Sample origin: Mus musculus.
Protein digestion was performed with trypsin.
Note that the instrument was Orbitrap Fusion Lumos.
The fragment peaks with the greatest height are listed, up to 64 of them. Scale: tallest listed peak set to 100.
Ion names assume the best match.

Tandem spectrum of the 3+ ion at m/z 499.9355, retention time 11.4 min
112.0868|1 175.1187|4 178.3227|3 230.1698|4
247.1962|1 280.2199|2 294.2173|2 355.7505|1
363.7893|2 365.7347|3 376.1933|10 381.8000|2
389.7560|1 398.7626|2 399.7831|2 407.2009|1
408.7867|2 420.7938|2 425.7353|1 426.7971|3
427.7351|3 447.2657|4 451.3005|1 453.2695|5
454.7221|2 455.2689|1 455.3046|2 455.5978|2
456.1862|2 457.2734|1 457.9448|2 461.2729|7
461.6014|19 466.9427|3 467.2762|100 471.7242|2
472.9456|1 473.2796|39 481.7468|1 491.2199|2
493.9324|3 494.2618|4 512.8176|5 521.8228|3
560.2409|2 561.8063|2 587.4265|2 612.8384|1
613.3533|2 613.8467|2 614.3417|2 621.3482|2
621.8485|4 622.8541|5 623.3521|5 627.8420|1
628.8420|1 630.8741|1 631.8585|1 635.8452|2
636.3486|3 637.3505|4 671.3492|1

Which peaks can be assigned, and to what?
y1 +R: 175.1187
y4 +GGS: 376.1933
y5 +D: 491.2199
y8++ +PRS[+79.9663]: 456.1862
b1 +[+229.1629]-K[+229.1629]: 587.4265
b1++: 294.2173
b3++ +PR: 420.7938
b5++ +S[+79.9663]D: 561.8063
y6-H3PO4: 560.2409
y8-H3PO4++: 407.2009
b4-H3PO4++: 455.3046
b5-H3PO4++: 512.8176
b8-H3PO4++: 613.3533
p-H3PO4+++: 467.2762
p-H2O+++: 493.9324
p-NH3+++: 494.2618
imm. R-NH3: 112.0868
whole tag: 230.1698

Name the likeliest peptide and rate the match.
* [+229.1629]-K[+229.1629]PRS[+79.9663]DGGSR - strong

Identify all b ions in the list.
b1, b3 and b5.

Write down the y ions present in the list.
y1, y4, y5 and y8.

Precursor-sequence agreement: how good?
Expected m/z 499.9362; deviation -1.3 ppm.